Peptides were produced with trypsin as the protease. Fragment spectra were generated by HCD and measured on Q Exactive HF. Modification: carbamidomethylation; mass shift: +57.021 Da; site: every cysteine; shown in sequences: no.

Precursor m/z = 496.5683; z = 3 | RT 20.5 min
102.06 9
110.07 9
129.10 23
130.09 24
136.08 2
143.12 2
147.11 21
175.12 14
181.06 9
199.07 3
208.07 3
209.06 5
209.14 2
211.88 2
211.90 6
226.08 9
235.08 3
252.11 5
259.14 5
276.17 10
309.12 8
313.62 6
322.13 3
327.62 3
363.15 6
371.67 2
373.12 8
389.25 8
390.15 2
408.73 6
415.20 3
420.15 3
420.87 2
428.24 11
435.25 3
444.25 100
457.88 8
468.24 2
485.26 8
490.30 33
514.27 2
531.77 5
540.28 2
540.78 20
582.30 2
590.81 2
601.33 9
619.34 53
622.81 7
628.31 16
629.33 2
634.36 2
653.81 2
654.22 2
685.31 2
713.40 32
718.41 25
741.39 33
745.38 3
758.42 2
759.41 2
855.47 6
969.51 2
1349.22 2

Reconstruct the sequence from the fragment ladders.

Precursor record: m/z 496.5683 | charge 3+ | neutral mass 1486.683 Da.

y-ion series, C-terminus onward, starting at 19.018 (water plus a proton):
y1 175.12: +156.10 = R
y2 276.17: +101.05 = T
y3 389.25: +113.08 = L/I
y4 490.30: +101.05 = T
y5 619.34: +129.04 = E
y6 718.41: +99.07 = V
y7 855.47: +137.06 = H
y8 969.51: +114.04 = N
From the end of the y ladder to the whole peptide (MH+): 518.18 = residues not identified by this step

The steps fix [518.18 Da]NHVETLTR, where a mass stands for residues that they leave open. Mass does not tell L from I, so L stands for either.

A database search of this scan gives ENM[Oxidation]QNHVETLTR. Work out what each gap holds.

518.18: ENM[Oxidation]Q, 518.179 by calculation
Calculated mass 1486.683 Da; observed 1486.683 Da.

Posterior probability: 99%
Ion assignments:
y5	619.34
y4	490.30
y6	718.41
y9-NH3²⁺	540.78
y1	175.12
y7²⁺	428.24
y2	276.17
immonium H	110.07
b2-H2O	226.08
y5-H2O	601.33
a1	102.06
y3	389.25
b3-H2O	373.12
y8²⁺	485.26
y10²⁺	622.81
y7	855.47
y2-NH3	259.14
y10-CH4SO²⁺	590.81
y8	969.51
y9-H2O²⁺	540.28